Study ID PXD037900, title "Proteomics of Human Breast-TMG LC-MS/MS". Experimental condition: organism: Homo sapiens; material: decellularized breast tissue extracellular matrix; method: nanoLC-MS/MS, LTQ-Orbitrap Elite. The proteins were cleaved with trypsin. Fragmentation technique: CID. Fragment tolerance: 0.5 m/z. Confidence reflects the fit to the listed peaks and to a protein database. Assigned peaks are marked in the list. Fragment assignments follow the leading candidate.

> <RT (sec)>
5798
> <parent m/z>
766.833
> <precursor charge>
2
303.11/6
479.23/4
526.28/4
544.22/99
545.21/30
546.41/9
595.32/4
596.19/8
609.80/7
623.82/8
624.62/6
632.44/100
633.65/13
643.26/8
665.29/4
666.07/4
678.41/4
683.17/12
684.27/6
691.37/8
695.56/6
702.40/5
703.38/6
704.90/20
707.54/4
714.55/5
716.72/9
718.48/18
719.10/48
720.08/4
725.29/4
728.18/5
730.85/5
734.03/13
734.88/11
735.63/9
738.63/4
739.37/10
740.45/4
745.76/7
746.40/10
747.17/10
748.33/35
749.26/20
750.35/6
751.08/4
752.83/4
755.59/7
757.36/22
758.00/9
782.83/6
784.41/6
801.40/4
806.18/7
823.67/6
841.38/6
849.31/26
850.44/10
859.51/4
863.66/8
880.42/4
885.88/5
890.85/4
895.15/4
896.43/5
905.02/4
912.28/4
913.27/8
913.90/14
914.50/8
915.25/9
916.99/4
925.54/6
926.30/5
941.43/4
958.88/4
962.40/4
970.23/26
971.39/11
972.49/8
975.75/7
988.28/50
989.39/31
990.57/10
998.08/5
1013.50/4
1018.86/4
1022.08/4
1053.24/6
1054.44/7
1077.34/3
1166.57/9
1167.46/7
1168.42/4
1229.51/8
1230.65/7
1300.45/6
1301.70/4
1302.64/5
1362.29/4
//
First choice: no confident match
Neutral mass: 1531.651 Da